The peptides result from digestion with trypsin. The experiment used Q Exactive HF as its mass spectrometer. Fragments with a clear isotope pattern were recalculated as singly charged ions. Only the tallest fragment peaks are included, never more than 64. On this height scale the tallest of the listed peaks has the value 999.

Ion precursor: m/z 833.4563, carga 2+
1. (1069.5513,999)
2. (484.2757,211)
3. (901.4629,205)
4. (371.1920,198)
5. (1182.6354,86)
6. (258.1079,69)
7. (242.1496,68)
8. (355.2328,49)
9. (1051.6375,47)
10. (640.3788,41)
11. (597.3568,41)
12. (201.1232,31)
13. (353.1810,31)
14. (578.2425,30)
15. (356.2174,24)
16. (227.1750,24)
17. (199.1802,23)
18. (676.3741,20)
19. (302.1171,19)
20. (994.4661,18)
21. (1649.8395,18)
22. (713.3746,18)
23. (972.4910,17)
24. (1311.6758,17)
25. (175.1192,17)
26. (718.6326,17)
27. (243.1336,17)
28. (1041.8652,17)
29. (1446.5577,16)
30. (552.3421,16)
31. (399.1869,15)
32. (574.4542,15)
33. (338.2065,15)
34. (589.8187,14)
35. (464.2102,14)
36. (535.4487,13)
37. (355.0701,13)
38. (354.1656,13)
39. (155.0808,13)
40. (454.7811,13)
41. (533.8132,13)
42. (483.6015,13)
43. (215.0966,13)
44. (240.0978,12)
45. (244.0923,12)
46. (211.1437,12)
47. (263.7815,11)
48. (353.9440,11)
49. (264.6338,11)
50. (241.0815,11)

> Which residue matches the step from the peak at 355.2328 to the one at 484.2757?
Gap 129.0429: glutamate (E), residue mass 129.0426.

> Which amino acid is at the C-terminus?
Lysine (K)

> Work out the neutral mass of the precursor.
Neutral mass: 1664.898 Da; formula: (m/z − 1.00728) × 2.

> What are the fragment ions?
* 578.24 = y_5
* 901.46 = y_8
* 972.49 = y_9
* 1069.55 = y_10
* 1182.64 = y_11
* 1311.68 = y_12
* 227.18 = b_2
* 355.23 = b_3
* 484.28 = b_4
* 597.36 = b_5
* 338.21 = b_3-NH3
* 199.18 = a_2
* 211.14 = internal LP
* 240.10 = internal QE-H2O
* 242.15 = internal LQ
* 243.13 = internal EL
* 258.11 = internal QE
* 353.18 = internal LQE-H2O
* 371.19 = internal LQE

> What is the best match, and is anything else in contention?
ILQELPAPLLDDNSK (confidence 0.99)